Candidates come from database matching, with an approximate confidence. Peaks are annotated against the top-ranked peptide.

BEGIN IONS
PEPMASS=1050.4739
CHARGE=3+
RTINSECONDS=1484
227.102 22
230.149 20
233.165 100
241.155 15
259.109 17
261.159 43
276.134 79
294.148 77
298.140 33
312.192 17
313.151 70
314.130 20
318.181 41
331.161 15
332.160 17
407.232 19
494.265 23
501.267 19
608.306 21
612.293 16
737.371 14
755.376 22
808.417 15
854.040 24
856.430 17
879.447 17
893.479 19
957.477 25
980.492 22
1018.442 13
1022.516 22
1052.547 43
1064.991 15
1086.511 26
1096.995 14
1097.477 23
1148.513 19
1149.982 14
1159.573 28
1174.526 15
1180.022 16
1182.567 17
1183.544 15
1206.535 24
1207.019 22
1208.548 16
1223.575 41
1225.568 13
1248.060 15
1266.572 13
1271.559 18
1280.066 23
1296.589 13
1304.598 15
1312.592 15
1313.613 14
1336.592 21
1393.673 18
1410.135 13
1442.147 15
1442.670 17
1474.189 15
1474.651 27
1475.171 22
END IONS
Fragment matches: 294.148 y(2) +M[Oxidation]K, 407.232 y(3) +I, 494.265 y(4) +S, 608.306 y(5) +N, 755.376 y(6) +F, 856.430 y(7) +T, 957.477 y(8) +T, 1086.511 y(9) +E, 1223.575 y(10) +H, 612.293 y(10)^2, 1393.673 y(12) +GI, 1475.171 y(26)^2, 1271.559 b(23)^2, 230.149 y(2)-CH4SO, 737.371 y(6)-H2O, 893.479 y(8)-CH4SO, 1022.516 y(9)-CH4SO, 1159.573 y(10)-CH4SO, 1206.535 y(10)-NH3, 298.140 internal-PEA, 318.181 internal-FLG
Proposed peptide: CPEALFQPCFLGMESCGIHETTFNSIM[Oxidation]K, 0.90
Mods: oxidation on M27; Elemental formula: C137H209N33O42S5; Monoisotopic mass: 3148.3836 Da; Share of listed intensity explained: 36%; Bond coverage: 11 of 27; Precursor neutral mass: 3148.400 Da; Order not fixed by the main ion series: C1-P2, E3-C16, G17-I18, M27-K28

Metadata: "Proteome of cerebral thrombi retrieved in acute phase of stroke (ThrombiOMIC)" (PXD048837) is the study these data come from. The material is from Homo sapiens. Sample conditions: material: cerebral thrombus; clinical group: acute ischemic stroke with large vessel occlusion; treatment: mechanical thrombectomy; extract: gel portion 130-40 kDa, in-gel tryptic digest. The peptides result from digestion with trypsin. Note that the data were acquired on Q Exactive with HCD fragmentation.